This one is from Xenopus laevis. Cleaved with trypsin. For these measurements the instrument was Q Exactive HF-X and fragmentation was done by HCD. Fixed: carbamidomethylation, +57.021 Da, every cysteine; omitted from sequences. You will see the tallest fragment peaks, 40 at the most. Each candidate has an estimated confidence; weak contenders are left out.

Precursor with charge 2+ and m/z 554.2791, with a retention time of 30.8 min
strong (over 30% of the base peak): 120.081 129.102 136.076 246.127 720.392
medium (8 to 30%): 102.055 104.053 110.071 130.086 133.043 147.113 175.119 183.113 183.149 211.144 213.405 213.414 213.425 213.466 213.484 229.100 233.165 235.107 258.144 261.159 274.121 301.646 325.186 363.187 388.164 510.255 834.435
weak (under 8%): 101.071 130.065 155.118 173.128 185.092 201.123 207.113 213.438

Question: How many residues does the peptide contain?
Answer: 9 amino acid residues.

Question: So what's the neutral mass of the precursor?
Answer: A neutral mass of 1106.544 Da follows from (m/z − 1.00728) × 2.

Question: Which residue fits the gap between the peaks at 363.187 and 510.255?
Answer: Observed difference: 147.068. Matching residue: phenylalanine (F). Residue mass: 147.068.

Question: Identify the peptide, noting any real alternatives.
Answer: CLNPIFSEK
Confidence in the match: near certain

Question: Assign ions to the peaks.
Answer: 102.055 [E immonium] | 120.081 [F immonium] | 129.102 [y1-H2O] | 130.086 [y1-NH3] | 133.043 [a1] | 147.113 [y1] | 183.149 [PI-CO internal] | 207.113 [FS-CO internal] | 211.144 [PI internal] | 233.165 [IF-CO internal] | 235.107 [FS internal] | 246.127 [a2] | 258.144 [y2-H2O] | 261.159 [IF internal] | 274.121 [b2] | 325.186 [LNP internal] | 363.187 [y3] | 388.164 [b3] | 510.255 [y4] | 720.392 [y6] | 834.435 [y7]